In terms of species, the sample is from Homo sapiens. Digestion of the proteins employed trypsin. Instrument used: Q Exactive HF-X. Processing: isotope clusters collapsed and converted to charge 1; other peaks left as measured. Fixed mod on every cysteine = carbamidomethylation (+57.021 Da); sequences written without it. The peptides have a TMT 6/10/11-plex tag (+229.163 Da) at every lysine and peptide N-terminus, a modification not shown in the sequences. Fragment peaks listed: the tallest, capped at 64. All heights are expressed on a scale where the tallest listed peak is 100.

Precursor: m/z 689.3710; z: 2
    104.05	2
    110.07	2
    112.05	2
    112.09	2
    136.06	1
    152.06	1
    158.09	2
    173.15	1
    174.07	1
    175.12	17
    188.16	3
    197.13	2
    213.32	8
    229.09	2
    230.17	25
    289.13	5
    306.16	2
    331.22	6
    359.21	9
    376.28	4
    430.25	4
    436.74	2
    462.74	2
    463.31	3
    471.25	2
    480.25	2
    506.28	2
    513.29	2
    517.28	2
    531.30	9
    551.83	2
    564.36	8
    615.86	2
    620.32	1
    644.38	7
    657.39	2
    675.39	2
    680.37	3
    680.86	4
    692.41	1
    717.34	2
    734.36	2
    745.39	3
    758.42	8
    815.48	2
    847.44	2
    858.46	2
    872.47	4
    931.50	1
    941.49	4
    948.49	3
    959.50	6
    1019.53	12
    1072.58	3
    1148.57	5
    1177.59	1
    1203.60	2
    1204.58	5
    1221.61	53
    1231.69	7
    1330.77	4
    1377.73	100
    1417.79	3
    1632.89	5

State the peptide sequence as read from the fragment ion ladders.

In neutral form, the 2+ precursor at m/z 689.3710 has a mass of 1376.727 Da.

y ions: C-terminus first, starting mass water plus a proton (19.018):
y1 175.12: +156.10 = R
y2 306.16: +131.04 = M
y4 506.28: +200.12 = a gap (could be L/I + S, or T + V, in either order)
y5 620.32: +114.04 = N
y6 734.36: +114.04 = N
y7 847.44: +113.08 = L/I
y8 948.49: +101.05 = T
y9 1019.53: +71.04 = A
Remaining mass between the last y ion and MH+: 358.20 = E with the terminal +229.16

b fragments, read from the N-terminus, starting with one proton (1.007):
b1 359.21: +358.20 = E with the terminal +229.16
b2 430.25: +71.04 = A
b3 531.30: +101.05 = T
b4 644.38: +113.08 = L/I
b5 758.42: +114.04 = N
b6 872.47: +114.05 = N
b7 959.50: +87.03 = S
b8 1072.58: +113.08 = L/I
Difference between MH+ less water and the last b ion: 287.14 = a gap (could be M + R, or T + W, in either order)

The sequence assigned to this spectrum is EATLNNSLMR, and its computed mass is 1376.728 Da. Note that the steps do not separate L from I.

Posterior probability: 0.99
Peak identities: 104.05 M immonium, 112.09 R-NH3 immonium, 158.09 y1-NH3, 175.12 y1, 230.17 tag ion, 289.13 y2-NH3, 306.16 y2, 331.22 a1, 359.21 b1, 430.25 b2, 506.28 y4, 513.29 b3-H2O, 531.30 b3, 620.32 y5, 644.38 b4, 680.37 parent-H2O^2, 680.86 parent-NH3^2, 717.34 y6-NH3, 734.36 y6, 758.42 b5, 847.44 y7, 872.47 b6, 931.50 a7, 941.49 b7-H2O, 948.49 y8, 959.50 b7, 1019.53 y9, 1072.58 b8, 1377.73 parent